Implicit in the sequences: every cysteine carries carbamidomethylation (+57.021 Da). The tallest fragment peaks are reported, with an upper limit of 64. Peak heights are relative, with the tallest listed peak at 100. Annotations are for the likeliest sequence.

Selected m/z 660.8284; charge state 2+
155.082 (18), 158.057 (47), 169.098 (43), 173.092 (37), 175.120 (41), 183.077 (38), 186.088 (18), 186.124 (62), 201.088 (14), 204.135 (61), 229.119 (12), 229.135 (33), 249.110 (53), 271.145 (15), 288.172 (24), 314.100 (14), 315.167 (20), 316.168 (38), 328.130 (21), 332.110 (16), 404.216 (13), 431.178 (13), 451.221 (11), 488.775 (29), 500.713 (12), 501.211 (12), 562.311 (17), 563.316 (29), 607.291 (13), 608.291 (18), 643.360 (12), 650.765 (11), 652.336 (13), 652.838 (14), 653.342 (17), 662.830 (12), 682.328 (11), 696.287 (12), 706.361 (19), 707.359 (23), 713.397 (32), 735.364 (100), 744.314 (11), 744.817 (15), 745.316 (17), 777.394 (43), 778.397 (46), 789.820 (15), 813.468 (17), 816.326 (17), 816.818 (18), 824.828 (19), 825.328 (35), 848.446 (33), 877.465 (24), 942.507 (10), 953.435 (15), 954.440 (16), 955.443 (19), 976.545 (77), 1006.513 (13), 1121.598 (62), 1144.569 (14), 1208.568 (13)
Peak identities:
175.12  y1 +R
607.29  y5
706.36  y6 +V
777.39  y7 +A
229.12  b2 +LD
713.40  y7-CH4SO
Sequences that fit:
* LDSEVAVDVM[Oxidation]AR (prob. 90%)
Calculated monoisotopic mass: 1319.6391 Da; Error: +2.4 ppm; Explained intensity: 10%; Cleavages seen: 5 of 11; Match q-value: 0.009; Protein match: Uncharacterized protein (CHLRE_10g452450v5, A0A2K3DB95); Location: 595-606; Organism: Chlamydomonas reinhardtii; Neutral mass: 1319.642 Da; Order not shown by the fragments: L1-D2, S3-V5, D8-A11

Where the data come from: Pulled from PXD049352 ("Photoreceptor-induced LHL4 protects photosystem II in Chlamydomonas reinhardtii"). The sample was taken from Chlamydomonas reinhardtii. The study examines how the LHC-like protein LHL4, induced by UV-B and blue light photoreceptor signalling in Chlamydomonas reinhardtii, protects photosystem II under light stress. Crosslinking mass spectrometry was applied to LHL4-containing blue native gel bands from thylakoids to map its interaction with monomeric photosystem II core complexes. The protein sample was treated with trypsin for digestion. Acquired on Orbitrap Exploris 480.